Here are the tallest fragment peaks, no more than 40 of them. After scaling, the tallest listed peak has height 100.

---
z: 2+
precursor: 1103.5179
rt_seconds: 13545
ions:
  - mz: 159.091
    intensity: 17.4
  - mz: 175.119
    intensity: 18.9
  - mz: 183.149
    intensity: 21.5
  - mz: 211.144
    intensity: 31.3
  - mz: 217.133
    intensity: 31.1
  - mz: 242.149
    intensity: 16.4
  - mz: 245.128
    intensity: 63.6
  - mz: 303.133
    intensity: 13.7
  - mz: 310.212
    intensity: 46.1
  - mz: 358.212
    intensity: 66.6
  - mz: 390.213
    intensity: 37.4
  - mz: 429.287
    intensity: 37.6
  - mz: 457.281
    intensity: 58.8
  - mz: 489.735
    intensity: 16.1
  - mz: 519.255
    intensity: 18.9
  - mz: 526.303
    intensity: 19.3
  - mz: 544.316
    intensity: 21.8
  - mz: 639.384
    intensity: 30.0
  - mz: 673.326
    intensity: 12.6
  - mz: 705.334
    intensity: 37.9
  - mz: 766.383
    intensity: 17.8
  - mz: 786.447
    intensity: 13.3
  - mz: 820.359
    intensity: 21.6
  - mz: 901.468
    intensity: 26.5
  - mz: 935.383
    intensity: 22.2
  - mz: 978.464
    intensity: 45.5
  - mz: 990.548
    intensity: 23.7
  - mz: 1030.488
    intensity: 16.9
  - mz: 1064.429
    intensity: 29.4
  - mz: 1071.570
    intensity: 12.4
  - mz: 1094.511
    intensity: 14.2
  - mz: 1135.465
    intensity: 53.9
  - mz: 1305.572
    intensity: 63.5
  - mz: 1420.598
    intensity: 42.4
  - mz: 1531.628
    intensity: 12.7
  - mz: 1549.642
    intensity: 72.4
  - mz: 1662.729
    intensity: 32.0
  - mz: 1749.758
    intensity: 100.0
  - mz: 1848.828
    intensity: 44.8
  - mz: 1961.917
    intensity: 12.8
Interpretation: FPIVSIEDGLAEDDWEGWK [near certain]
Chemical formula: C102H144N22O33 | Mass error: -2.4 ppm | Matched intensity: 86%
Fragment ions:
ion	m/z
y15	1749.76
y13	1549.64
b3	358.21
b2	245.13
y11	1305.57
b4	457.28
y9	1135.47
int. PIV	310.21
y16	1848.83
y12	1420.60
y5	705.33
a4	429.29
y3	390.21
y14	1662.73
int. PI	211.14
a2	217.13
b6-H2O	639.38
y8	1064.43
b8	901.47
y7	935.38
b5	544.32
y6	820.36
int. PI-CO	183.15
b5-H2O	526.30
y4	519.26
Imm-W	159.09
int. GLA	242.15
p-H2O++	1094.51
y17	1961.92
y13-H2O	1531.63
b10	1071.57

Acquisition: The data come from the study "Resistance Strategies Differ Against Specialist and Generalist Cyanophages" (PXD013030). Sample conditions: organism: Synechococcus; treatment: uninfected. The digestion used trypsin. Fragmentation: HCD; instrument: Q Exactive.